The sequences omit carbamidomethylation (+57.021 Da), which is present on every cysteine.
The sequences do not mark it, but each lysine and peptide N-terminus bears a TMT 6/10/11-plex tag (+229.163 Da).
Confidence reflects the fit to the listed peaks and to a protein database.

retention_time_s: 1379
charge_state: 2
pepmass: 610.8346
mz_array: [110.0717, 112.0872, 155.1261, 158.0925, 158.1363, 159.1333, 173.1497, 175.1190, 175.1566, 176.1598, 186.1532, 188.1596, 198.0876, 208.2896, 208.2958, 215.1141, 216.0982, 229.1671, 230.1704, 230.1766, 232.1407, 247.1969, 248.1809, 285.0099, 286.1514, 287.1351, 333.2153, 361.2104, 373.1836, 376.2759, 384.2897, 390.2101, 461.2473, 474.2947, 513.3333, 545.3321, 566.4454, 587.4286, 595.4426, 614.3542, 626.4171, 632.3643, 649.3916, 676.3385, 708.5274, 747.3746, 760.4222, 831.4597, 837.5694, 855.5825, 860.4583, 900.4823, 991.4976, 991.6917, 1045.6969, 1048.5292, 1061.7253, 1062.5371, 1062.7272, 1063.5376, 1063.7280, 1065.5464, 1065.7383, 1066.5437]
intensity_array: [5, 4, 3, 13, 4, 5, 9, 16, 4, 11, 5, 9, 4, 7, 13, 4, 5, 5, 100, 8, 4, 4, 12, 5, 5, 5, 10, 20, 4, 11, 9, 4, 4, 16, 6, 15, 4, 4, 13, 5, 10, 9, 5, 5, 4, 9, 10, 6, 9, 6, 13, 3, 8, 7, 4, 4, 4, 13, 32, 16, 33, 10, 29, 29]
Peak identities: 175.12 (y1 +R); 232.14 (y2 +G); 390.21 (y4 +SA); 461.25 (y5 +A); 676.34 (y7 +SQ); 747.37 (y8 +A); 860.46 (y9 +L); 361.21 (b1 +M); 474.29 (b2 +L); 545.33 (b3 +A); 632.36 (b4 +S); 760.42 (b5 +Q); 831.46 (b6 +A); 158.09 (y1-NH3); 215.11 (y2-NH3); 286.15 (y3-NH3); 373.18 (y4-NH3); 614.35 (b4-H2O); 900.48 (b7-H2O); 333.22 (a1); 198.09 (int. SAG-H2O); 216.10 (int. SAG); 287.14 (int. ASQ); 112.09 (imm(R-NH3)); 230.17 (whole tag)
Likeliest peptide: MLASQASAGR 99%
Formula: C47[13C]4H90N15[15N]O16S
Theoretical neutral mass: 1219.6546 Da
Matched intensity: 44%
Protein match: Integrator complex subunit 1 (INTS1, Q8N201)
Organism: Homo sapiens
Observed mass: 1219.655 Da
Order not shown by the fragments: S7-A8

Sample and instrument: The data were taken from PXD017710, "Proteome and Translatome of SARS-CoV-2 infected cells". Organism: Homo sapiens. Experimental condition: run type: fraction series; material: cells; fraction: 6. Enzymatic digestion was performed using trypsin. The spectra come from Q Exactive HF, and fragmentation was by HCD.